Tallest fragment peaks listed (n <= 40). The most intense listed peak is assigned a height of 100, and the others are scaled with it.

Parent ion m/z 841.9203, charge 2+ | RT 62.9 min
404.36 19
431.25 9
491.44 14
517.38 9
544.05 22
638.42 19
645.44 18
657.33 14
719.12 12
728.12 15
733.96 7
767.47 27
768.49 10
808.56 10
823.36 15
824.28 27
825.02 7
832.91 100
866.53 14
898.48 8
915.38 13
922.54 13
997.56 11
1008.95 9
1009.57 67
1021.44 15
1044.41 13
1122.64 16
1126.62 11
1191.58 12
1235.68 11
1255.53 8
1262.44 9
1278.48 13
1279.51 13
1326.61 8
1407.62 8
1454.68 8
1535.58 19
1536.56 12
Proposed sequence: QFGDLISNYGAIQEK
Probability: 99%
Modifications: none; Molecular formula: C75H115N19O25; Monoisotopic mass: 1681.8312 Da; Intensity explained: 46%; Cleavages seen: 9 of 14; Measured neutral mass: 1681.826 Da; Residues whose order the peaks leave open: Q1-D4, G10-A11, E14-K15
Peak identities: {"404.36": "y3", "431.25": "b4-NH3", "517.38": "y4", "645.44": "y6", "657.33": "b6-NH3", "808.56": "y7", "832.91": "precursor-H2O++", "922.54": "y8", "1009.57": "y9", "1021.44": "b9-NH3", "1122.64": "y10", "1235.68": "y11", "1407.62": "b13"}

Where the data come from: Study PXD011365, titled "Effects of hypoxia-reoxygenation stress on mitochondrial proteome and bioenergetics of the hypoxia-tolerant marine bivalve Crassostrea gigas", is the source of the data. The sample was sourced from Magallana gigas. Digestion of the proteins employed trypsin. The fragments were produced by CID. The fragment scans are low resolution (about ±0.5 m/z).